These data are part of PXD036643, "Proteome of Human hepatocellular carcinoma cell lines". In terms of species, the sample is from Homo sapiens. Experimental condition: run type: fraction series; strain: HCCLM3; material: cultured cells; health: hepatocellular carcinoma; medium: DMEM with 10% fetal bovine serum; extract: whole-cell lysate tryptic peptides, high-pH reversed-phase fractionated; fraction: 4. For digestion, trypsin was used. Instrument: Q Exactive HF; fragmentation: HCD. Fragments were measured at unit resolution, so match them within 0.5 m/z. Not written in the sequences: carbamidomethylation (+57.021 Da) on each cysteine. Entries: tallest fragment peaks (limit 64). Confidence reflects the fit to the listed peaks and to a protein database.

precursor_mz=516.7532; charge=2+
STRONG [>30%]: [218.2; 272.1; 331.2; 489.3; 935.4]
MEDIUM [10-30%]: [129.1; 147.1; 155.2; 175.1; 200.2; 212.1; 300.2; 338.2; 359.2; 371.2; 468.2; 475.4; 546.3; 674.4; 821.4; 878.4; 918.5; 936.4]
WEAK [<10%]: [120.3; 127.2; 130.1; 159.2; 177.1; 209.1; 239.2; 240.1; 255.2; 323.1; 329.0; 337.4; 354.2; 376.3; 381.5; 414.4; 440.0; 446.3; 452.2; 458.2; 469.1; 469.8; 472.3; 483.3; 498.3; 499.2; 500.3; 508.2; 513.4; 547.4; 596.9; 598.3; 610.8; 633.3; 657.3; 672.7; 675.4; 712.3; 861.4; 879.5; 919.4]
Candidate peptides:
  PGGFQAHYR	very high
Formula: C47H65N15O12
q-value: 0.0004
From protein: Sequestosome-1 (SQSTM1, Q13501)
Protein positions: 60-68
Species: Homo sapiens
Measured neutral mass: 1031.492 Da
Stretches of unproven order: none
Annotation: y1 (175.1), y2 (338.2), y3 (475.4), y4 (546.3), y5 (674.4), y6 (821.4), y7 (878.4), y8 (935.4), y8 2+ (468.2), b2 (155.2), b3 (212.1), b4 (359.2), y3-NH3 (458.2), y5-NH3 (657.3), y7-NH3 (861.4), y8-NH3 (918.5), a2 (127.2), a4 (331.2), y4 13C (547.4), y5 13C (675.4), y7 13C (879.5), y8-NH3 13C (919.4), y8 13C (936.4)